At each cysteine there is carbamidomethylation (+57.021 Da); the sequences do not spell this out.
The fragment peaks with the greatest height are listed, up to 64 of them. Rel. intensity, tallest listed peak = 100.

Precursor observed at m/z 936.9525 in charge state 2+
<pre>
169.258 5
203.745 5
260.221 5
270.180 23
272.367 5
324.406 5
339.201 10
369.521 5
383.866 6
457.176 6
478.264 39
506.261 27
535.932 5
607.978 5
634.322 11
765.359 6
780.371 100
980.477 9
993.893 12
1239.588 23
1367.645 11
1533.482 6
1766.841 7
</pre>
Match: (-17.03)-QPSPIQMQSIPFMTER
Probability correct: 0.90
Calculated monoisotopic mass: 1871.8910 Da
Precursor mass error: -0.3 ppm
Intensity explained: 68%
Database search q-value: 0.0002
Order not shown by the fragments: Q1-I5, Q8-I10, P11-R16
Peak identities: y6 = 780.371, a5 = 478.264, b5 = 506.261, y10 = 1239.588, y11 = 1367.645, b6 = 634.322, internal PIQ = 339.201, b7 = 765.359

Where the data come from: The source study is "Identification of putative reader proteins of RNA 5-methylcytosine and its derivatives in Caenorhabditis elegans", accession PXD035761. The sample derives from Caenorhabditis elegans. The sample: material: whole worm lysate, RNA bait pulldown; time: gravid adult; medium: NGM plates with E. coli HB101. Enzymatic digestion was performed using trypsin. Spectrometer: Q Exactive. The peak lists were processed by MaxQuant, which moves fragments of known charge to their 1+ m/z.